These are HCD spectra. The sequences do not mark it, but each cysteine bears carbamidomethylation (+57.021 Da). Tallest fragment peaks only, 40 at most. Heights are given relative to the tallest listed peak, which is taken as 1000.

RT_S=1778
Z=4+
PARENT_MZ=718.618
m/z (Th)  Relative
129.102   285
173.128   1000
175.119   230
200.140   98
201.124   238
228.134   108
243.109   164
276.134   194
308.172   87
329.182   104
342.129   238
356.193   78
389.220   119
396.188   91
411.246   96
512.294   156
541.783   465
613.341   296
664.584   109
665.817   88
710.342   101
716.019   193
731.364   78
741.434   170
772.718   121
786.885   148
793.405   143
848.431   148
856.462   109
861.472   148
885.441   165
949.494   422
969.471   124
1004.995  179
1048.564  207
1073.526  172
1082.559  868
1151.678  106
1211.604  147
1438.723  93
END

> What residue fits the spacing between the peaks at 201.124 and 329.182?
Subtraction gives 128.058, which matches the residue mass of glutamine (Q) (128.059).

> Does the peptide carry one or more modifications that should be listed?
Modifications to report: none.

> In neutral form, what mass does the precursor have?
With 1.00728 as the proton mass, (m/z − 1.00728) × 4 = 2870.443 Da.

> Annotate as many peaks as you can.
a2 173.128, y9 1082.559, y9++ 541.783, b2 201.124, internal PED 342.129, y1 175.119, y19+++ 716.019, y18++ 1004.995, y19++ 1073.526, y6 741.434, internal QN 243.109, y4 512.294, y23+++ 848.431, y10 1211.604, y17++ 969.471, y21+++ 772.718, y7 856.462, internal NL 228.134, b3 329.182, internal NL-CO 200.140, y3 411.246, y12 1438.723, internal GIH 308.172, internal LQN 356.193

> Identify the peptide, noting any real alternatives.
SLQNLGIHAGAYHANLEPEDKTTVHR, firm, 99%

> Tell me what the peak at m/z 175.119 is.
m/z 175.119 is identified as y1, representing the last residue (R), charge 1+.